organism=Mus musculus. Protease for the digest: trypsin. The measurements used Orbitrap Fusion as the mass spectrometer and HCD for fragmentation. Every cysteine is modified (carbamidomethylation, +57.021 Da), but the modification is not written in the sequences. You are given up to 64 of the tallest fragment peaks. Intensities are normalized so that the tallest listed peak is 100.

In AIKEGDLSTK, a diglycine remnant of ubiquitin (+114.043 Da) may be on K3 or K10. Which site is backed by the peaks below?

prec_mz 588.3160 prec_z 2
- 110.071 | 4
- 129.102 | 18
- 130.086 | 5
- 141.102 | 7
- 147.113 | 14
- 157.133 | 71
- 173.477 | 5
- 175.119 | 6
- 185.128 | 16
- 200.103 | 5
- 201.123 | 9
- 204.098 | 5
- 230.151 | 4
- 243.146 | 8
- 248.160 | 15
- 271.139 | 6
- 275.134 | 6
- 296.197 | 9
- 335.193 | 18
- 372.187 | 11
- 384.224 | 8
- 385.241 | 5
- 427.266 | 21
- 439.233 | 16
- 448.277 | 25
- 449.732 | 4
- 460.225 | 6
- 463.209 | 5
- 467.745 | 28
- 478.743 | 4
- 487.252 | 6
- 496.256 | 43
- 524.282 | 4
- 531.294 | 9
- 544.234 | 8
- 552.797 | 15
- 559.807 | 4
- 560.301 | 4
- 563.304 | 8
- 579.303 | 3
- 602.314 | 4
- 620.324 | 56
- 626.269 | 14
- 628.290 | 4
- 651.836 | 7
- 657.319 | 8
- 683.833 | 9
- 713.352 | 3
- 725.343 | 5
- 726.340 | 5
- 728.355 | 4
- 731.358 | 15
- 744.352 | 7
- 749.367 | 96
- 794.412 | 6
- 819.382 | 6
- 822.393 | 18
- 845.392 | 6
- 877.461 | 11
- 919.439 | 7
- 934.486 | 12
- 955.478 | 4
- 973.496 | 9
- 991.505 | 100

The modification is placed on K3, which gives AIK(+114.04)EGDLSTK. A modification at K3 accounts for y4 at 448.277, y6 at 620.324 and y7 at 749.367, whereas one at K10 does not.

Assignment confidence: 99%
Fragment annotation:
991.505,y8
749.367,y7
157.133,a2
620.324,y6
496.256,y8²⁺
448.277,y4
427.266,b3
129.102,y1-H2O
335.193,y3
185.128,b2
731.358,y7-H2O
552.797,y9²⁺
248.160,y2
147.113,y1
372.187,internal K(+114.04)E
201.123,internal LS
973.496,y8-H2O
563.304,y5
544.234,internal K(+114.04)EGD
487.252,y8-H2O²⁺
130.086,y1-NH3
602.314,y6-H2O
728.355,b6
230.151,y2-H2O